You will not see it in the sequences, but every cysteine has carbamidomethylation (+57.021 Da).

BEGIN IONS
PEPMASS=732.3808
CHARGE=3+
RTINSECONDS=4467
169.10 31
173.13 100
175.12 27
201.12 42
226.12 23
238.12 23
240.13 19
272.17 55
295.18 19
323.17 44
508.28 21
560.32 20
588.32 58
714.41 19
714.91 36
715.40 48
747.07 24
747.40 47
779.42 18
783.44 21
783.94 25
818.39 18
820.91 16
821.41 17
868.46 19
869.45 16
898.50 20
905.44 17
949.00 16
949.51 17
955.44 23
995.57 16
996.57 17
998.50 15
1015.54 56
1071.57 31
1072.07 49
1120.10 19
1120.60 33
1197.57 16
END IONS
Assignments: y9 = 1015.54, y9++ = 508.28, b2 +SL = 201.12, y9-NH3 = 998.50, y17-H3PO4++ = 949.00, a2 = 173.13
Best match: SLS[+79.9663]ELESLKLPAESNEKIK (35%); else SLSELES[+79.9663]LKLPAESNEKIK (15%); else S[+79.9663]LSELESLKLPAESNEKIK (5%)
Localization is not certain.
Measured neutral mass: 2194.121 Da

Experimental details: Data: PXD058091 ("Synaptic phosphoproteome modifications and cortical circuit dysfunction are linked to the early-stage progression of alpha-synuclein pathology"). The sample was sourced from Mus musculus. Sample conditions: strain: C57; material: sensorimotor cortex homogenate; treatment: monomeric alpha-synuclein (control); time: 3 months post-injection; extract: phosphopeptide enrichment (PolyMAC). Proteolytic enzyme: trypsin. Fragmentation by HCD; spectra measured on Orbitrap Fusion Lumos.